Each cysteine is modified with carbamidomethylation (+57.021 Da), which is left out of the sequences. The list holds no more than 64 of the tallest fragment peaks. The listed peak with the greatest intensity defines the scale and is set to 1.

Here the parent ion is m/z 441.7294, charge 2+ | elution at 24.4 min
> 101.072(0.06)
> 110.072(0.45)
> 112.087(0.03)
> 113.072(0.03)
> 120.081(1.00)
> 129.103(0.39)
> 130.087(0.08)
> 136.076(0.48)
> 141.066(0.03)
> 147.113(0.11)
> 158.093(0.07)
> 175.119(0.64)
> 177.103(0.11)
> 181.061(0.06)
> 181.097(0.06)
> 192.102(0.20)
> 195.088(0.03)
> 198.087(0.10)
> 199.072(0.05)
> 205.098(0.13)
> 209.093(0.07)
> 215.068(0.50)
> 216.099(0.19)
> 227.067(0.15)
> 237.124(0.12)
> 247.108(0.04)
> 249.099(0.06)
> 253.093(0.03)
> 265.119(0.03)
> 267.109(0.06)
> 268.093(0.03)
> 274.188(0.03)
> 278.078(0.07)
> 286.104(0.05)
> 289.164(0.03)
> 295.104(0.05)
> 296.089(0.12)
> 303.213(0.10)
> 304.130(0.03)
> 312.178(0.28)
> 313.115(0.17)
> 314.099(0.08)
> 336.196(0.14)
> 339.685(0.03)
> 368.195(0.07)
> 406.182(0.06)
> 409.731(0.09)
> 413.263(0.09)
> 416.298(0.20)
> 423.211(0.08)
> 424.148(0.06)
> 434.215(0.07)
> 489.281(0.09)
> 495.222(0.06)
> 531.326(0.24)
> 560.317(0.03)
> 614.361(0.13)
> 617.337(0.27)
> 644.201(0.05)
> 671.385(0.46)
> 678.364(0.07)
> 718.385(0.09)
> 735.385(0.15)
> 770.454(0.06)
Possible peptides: {"FGM(ox)DLKR": "99%"}
Chemical formula: C38H63N11O11S
Calculated monoisotopic mass: 881.4429 Da
Explained intensity: 41%
Bonds covered: 6 of 6
Species: Homo sapiens
Order not shown by the fragments: none
Peak identities: R-NH3 immonium = 112.087, F immonium = 120.081, y1-NH3 = 158.093, y1 = 175.119, a2 = 177.103, b2 = 205.098, y2 = 303.213, y6-CH4SO 2+ = 336.196, y5 2+ = 339.685, y6 2+ = 368.195, precursor-CH4SO 2+ = 409.731, y3 = 416.298, y4 = 531.326, y5-CH4SO = 614.361, y6-CH4SO = 671.385, y5 = 678.364, y6 = 735.385

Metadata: Proteins were subjected to digestion with trypsin. The fragmentation method was HCD.